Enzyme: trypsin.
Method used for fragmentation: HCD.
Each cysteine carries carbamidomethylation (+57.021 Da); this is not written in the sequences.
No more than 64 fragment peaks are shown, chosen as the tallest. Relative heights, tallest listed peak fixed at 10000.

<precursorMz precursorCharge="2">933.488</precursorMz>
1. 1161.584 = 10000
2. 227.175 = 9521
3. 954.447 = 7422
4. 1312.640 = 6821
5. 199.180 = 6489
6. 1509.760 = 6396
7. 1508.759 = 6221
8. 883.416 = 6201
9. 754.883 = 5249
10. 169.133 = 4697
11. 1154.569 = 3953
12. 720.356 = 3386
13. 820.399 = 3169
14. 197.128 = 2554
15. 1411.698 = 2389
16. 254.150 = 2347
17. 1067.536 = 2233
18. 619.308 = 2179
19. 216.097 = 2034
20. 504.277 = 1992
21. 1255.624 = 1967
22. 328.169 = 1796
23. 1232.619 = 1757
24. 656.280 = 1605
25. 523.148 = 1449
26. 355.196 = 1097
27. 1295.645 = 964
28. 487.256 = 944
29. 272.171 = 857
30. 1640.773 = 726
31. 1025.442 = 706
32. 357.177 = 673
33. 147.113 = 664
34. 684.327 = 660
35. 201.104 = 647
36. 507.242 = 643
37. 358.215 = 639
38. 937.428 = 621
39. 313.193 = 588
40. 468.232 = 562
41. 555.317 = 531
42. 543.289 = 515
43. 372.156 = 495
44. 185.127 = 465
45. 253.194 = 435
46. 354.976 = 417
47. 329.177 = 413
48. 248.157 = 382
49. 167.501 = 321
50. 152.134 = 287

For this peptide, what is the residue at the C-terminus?
K = lysine.

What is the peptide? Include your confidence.
LIMPVGTSLAYTDQQTK - 99%

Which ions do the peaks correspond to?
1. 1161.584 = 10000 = unknown
2. 227.175 = 9521 = b2
3. 954.447 = 7422 = y8
4. 1312.640 = 6821 = y12
5. 199.180 = 6489 = a2
6. 1509.760 = 6396 = y14 13C
7. 1508.759 = 6221 = y14
8. 883.416 = 6201 = y7
9. 754.883 = 5249 = y14²⁺
10. 169.133 = 4697 = int PV-CO
11. 1154.569 = 3953 = y10
12. 720.356 = 3386 = y6
13. 820.399 = 3169 = y15²⁺
14. 197.128 = 2554 = int PV
15. 1411.698 = 2389 = y13
16. 254.150 = 2347 = int PVG
17. 1067.536 = 2233 = y9
18. 619.308 = 2179 = y5
19. 216.097 = 2034 = unknown
20. 504.277 = 1992 = y4
21. 1255.624 = 1967 = y11
22. 328.169 = 1796 = int MPV
23. 1232.619 = 1757 = unknown
24. 656.280 = 1605 = unknown
25. 523.148 = 1449 = unknown
26. 355.196 = 1097 = int PVGT
27. 1295.645 = 964 = unknown
28. 487.256 = 944 = y4-NH3
29. 272.171 = 857 = unknown
30. 1640.773 = 726 = unknown
31. 1025.442 = 706 = unknown
32. 357.177 = 673 = unknown
33. 147.113 = 664 = y1
34. 684.327 = 660 = unknown
35. 201.104 = 647 = unknown
36. 507.242 = 643 = unknown
37. 358.215 = 639 = b3
38. 937.428 = 621 = y8-NH3
39. 313.193 = 588 = unknown
40. 468.232 = 562 = unknown
41. 555.317 = 531 = int PVGTSL
42. 543.289 = 515 = unknown
43. 372.156 = 495 = unknown
44. 185.127 = 465 = int LA
45. 253.194 = 435 = unknown
46. 354.976 = 417 = unknown
47. 329.177 = 413 = unknown
48. 248.157 = 382 = y2
49. 167.501 = 321 = unknown
50. 152.134 = 287 = unknown

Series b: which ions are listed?
b2 and b3.